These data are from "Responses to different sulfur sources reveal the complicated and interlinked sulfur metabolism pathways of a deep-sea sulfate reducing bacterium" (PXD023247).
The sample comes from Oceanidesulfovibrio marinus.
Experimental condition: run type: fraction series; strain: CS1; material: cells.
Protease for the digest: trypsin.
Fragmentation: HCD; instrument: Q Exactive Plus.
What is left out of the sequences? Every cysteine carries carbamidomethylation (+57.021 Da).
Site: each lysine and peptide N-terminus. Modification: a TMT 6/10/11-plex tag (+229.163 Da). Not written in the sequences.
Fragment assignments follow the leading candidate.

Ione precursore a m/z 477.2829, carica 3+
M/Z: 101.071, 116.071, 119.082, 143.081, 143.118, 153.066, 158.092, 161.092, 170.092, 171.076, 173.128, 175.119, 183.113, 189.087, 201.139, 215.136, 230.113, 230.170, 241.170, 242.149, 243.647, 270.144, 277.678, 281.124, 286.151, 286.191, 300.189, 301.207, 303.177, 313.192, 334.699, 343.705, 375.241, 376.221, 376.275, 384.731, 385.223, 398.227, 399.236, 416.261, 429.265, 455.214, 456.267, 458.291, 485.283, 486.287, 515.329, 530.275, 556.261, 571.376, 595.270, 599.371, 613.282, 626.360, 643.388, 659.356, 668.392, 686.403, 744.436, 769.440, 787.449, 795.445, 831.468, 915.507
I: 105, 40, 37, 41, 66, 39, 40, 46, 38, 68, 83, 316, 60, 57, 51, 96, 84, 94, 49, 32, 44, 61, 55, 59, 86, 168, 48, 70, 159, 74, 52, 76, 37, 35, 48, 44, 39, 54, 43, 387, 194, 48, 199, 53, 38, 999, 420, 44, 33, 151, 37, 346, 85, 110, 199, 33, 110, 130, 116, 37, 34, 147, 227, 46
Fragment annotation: 486.287 = b3; 515.329 = y4; 416.261 = y3; 599.371 = b4; 175.119 = y1; 831.468 = y7; 643.388 = y5; 429.265 = b2; 303.177 = y2; 571.376 = a4; 686.403 = b5; 744.436 = y6; 626.360 = y5-NH3; 668.392 = b5-H2O; 101.071 = immonium Q; 230.170 = cleaved tag; 286.151 = y2-NH3; 230.113 = TQ internal; 301.207 = b1; 171.076 = ST-H2O internal; 189.087 = ST internal; 458.291 = a3; 915.507 = b7; 161.092 = ST-CO internal; 399.236 = y3-NH3; 158.092 = y1-NH3; 769.440 = b6-H2O; 787.449 = b6; 242.149 = LQ internal
Candidates: {"AQGISTQVLQR": "99%"}
Calculated mass: 1428.8252 Da | Bond coverage: 10 of 10 | Protein: Periplasmic chaperone PpiD (DQK91_00200, A0A6P1ZM27) | Position in protein: 79-89